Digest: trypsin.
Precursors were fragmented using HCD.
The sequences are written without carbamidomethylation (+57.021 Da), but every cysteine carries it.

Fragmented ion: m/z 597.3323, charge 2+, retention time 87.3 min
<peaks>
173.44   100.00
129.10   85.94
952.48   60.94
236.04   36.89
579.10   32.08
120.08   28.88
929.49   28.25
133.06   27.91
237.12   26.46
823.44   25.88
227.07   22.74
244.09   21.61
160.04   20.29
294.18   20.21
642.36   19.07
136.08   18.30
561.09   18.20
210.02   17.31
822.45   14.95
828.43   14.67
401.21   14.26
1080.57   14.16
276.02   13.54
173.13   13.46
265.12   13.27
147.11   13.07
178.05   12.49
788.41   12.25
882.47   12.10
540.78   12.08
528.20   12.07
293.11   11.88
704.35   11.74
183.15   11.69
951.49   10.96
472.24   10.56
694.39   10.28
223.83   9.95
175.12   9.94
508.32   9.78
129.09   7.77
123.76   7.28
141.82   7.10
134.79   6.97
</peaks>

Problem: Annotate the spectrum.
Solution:
Imm-F 120.08
y1-H2O 129.10
y1 147.11
y2 294.18
y4 508.32
y8²⁺ 540.78
y5 694.39
y6 823.44
b7-H2O 882.47
y7 952.48
y8 1080.57

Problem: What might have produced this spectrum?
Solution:
- LKEEWTLFK, probability 0.99

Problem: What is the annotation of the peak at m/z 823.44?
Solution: At m/z 823.44: y6, corresponding to the last 6 residues (EWTLFK), charge 1+.